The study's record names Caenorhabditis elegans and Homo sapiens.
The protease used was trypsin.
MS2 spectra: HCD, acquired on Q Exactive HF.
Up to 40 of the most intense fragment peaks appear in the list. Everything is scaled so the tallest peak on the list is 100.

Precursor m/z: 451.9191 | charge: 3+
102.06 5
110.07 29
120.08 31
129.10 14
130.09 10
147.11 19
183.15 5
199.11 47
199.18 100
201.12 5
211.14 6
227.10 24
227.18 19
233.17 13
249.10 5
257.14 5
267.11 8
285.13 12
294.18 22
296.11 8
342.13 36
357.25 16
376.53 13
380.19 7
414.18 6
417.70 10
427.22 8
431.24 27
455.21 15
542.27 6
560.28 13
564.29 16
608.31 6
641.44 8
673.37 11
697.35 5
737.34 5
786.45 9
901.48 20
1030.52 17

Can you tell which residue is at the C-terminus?
Lysine, i.e. K.

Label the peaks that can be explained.
* 147.11 = y1
* 294.18 = y2
* 431.24 = y3
* 560.28 = y4
* 673.37 = y5
* 786.45 = y6
* 901.48 = y7
* 1030.52 = y8
* 564.29 = y9(2+)
* 376.53 = y9(3+)
* 227.18 = b2
* 129.10 = y1-H2O
* 130.09 = y1-NH3
* 542.27 = y4-H2O
* 199.18 = a2
* 183.15 = int. LP-CO
* 199.11 = int. PE-CO
* 211.14 = int. LP
* 227.10 = int. PE
* 249.10 = int. EH-H2O
* 257.14 = int. HF-CO
* 267.11 = int. EH
* 285.13 = int. HF
* 342.13 = int. PED
* 380.19 = int. LEH
* 414.18 = int. EHF
* 455.21 = int. LPED
* 697.35 = int. PEDLLE
* 102.06 = Imm-E
* 110.07 = Imm-H
* 120.08 = Imm-F

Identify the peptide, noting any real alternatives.
LLPEDLLEHFK 99%